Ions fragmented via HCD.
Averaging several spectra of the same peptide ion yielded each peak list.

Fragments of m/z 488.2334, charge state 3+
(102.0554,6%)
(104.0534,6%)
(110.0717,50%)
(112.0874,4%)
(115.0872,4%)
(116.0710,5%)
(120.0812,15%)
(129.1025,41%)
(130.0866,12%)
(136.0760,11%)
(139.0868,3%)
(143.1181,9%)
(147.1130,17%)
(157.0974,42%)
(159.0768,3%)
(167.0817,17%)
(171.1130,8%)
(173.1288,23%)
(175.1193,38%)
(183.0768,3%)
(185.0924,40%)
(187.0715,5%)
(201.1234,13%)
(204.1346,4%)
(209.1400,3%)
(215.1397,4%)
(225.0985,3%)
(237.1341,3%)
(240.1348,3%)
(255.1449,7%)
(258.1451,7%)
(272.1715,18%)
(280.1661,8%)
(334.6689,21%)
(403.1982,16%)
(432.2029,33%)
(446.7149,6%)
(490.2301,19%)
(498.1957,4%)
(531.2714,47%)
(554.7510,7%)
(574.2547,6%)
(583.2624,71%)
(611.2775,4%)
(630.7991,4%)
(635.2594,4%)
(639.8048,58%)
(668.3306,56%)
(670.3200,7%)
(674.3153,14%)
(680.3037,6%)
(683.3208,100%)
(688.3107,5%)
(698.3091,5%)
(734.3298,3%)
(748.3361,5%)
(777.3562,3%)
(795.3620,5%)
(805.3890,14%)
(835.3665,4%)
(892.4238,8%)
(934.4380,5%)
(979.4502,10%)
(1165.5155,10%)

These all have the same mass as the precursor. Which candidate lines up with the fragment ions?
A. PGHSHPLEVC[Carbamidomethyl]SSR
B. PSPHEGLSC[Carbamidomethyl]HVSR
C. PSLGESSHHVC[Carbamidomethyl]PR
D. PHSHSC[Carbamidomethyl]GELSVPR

The answer is C, PSLGESSHHVC[Carbamidomethyl]PR. Ion types: b and y; matched: 2 for A, 6 for B, 19 for C and 3 for D.

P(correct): 99%
Ions assigned: 102.0554 immonium E; 110.0717 immonium H; 112.0874 immonium R-NH3; 143.1181 int. LG-CO; 157.0974 a2; 159.0768 int. GE-CO; 167.0817 b2-H2O; 171.1130 int. LG; 173.1288 int. SL-CO; 175.1193 y1; 185.0924 b2; 187.0715 int. GE; 201.1234 int. SL; 209.1400 int. HV-CO; 225.0985 int. SH; 237.1341 int. HV; 240.1348 int. SLG-H2O; 255.1449 y2-NH3; 258.1451 int. SLG; 272.1715 y2; 280.1661 b3-H2O; 334.6689 y5²⁺; 403.1982 y6²⁺; 432.2029 y3; 446.7149 y7²⁺; 490.2301 y8²⁺; 531.2714 y4; 554.7510 y9²⁺; 574.2547 y10-H2O²⁺; 583.2624 y10²⁺; 630.7991 y11-H2O²⁺; 639.8048 y11²⁺; 668.3306 y5; 674.3153 y12-H2O²⁺; 683.3208 y12²⁺; 777.3562 b8-H2O; 795.3620 b8; 805.3890 y6; 892.4238 y7; 979.4502 y8; 1165.5155 y10